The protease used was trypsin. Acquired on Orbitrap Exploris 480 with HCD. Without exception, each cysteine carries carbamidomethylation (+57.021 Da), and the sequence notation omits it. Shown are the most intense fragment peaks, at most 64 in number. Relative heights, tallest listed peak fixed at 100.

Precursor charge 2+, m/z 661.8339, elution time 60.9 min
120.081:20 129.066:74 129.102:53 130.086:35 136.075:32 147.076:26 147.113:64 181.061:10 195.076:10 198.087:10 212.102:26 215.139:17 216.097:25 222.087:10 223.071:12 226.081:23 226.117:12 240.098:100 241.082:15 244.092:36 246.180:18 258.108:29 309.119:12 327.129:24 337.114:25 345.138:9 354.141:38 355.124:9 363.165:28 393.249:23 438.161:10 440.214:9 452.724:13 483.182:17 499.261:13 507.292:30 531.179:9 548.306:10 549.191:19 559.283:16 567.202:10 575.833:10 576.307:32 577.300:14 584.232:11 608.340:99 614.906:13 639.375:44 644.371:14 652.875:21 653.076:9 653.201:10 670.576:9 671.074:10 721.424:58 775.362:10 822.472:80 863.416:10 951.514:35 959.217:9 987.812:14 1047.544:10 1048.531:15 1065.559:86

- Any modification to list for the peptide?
  None to report.

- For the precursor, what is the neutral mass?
  Taking the proton mass 1.00728 off the m/z and then multiplying by 2 gives 1321.653 Da.

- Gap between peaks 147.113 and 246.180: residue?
  For a gap of 99.067, the match is valine (V), with residue mass 99.068.

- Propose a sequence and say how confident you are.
  EQNETITNFVK (confident)

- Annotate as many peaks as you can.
  147.113 y1
246.180 y2
393.249 y3
507.292 y4
608.340 y5
721.424 y6
822.472 y7
951.514 y8
1065.559 y9
258.108 b2
129.102 y1-18
130.086 y1-17
1047.544 y9-18
1048.531 y9-17
240.098 b2-18
241.082 b2-17
354.141 b3-18
355.124 b3-17
483.182 b4-18
584.232 b5-18
198.087 internal TN-18
215.139 internal TI
216.097 internal TN
226.081 internal NE-18
244.092 internal NE
327.129 internal NET-18
345.138 internal NET
363.165 internal TNF
120.081 imm. F

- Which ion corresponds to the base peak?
  Assignment for m/z 240.098: b2-18, i.e. the first 2 residues (EQ), charge 1+ after loss of water.

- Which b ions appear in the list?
  b2.

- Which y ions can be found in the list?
  y1, y2, y3, y4, y5, y6, y7, y8 and y9.

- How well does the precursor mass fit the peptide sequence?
  By calculation the m/z is 661.8330, which means an error of +1.4 ppm.